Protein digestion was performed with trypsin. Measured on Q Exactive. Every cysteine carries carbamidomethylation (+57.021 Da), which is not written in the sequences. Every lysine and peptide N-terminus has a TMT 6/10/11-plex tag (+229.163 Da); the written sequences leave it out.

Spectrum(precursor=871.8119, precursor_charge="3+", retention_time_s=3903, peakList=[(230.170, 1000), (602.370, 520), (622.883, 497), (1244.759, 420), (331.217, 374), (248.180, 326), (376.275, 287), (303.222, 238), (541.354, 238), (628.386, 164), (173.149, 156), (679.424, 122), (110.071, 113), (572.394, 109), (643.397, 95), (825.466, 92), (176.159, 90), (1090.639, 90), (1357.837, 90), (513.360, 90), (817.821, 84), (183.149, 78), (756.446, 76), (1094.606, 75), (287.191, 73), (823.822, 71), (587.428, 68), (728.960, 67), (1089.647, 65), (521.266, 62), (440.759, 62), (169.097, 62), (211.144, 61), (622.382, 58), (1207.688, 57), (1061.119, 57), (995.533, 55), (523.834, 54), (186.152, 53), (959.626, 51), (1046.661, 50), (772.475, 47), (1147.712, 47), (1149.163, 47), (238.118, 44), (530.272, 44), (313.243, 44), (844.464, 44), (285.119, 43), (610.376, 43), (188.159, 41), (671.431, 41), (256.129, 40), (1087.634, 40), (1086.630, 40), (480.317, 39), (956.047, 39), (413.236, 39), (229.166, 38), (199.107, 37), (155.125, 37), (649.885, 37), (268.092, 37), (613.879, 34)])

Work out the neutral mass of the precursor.
Take the m/z, subtract 1.00728, multiply what remains by 3, and you get 2612.414 Da.

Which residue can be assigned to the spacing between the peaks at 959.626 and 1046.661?
Gap 87.035: serine (S), residue mass 87.032.

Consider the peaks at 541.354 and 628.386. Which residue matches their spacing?
With a residue mass of 87.032, serine (S) matches the gap of 87.032.

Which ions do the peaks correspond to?
376.275 y1 +K, 602.370 y3 +PE, 959.626 y4 +K, 480.317 y4++, 1046.661 y5 +S, 523.834 y5++, 1147.712 y6 +T, 1244.759 y7 +P, 622.883 y7++, 1357.837 y8 +L, 679.424 y8++, 728.960 y9++ +V, 772.475 y10++ +S, 331.217 b1 +T, 541.354 b3 +PL, 628.386 b4 +S, 756.446 b5 +Q, 613.879 y7-H2O++, 610.376 b4-H2O, 825.466 b6-H3PO4, 303.222 a1, 513.360 a3, 183.149 int PL-CO, 199.107 int PT, 211.144 int PL, 643.397 int PTSK, 230.170 intact tag

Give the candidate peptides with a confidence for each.
1. TPLSQS[+79.9663]M[+15.9949]SVLPTSKPEK 98%

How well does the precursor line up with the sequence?
Using the theoretical m/z of 871.8108, one obtains an error of +1.3 ppm.

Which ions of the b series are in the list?
b1, b3, b4 and b5.